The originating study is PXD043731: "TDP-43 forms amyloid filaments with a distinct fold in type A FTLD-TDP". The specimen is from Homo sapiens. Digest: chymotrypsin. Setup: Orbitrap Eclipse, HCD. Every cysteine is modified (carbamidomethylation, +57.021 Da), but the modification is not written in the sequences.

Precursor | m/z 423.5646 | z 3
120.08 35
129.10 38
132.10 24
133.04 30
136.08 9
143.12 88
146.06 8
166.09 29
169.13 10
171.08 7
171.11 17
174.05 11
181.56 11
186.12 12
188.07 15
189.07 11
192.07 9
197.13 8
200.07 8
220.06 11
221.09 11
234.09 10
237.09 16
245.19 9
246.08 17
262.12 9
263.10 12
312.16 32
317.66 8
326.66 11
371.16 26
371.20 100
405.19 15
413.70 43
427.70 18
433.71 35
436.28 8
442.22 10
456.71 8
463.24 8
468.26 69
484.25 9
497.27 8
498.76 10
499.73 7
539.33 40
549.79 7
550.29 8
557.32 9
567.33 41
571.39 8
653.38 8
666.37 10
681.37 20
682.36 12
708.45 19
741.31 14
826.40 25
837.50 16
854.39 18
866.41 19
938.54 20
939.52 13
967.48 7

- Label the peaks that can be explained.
  132.10 y_1; 133.04 C(cam) immonium; 143.12 a_2; 171.11 b_2; 245.19 y_2; 427.70 b_7++; 549.79 y_9++; 550.29 y_9++ 13C; 571.39 y_5; 708.45 y_6; 826.40 a_7; 837.50 y_7; 854.39 b_7; 938.54 y_8

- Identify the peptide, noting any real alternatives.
  AVCTEHRGILL [firm, 99%]
Likely also present: RVDPVNF (2+), giving 166.09 y_1; 371.20 b_3; 468.26 b_4; 567.33 b_5; 681.37 b_6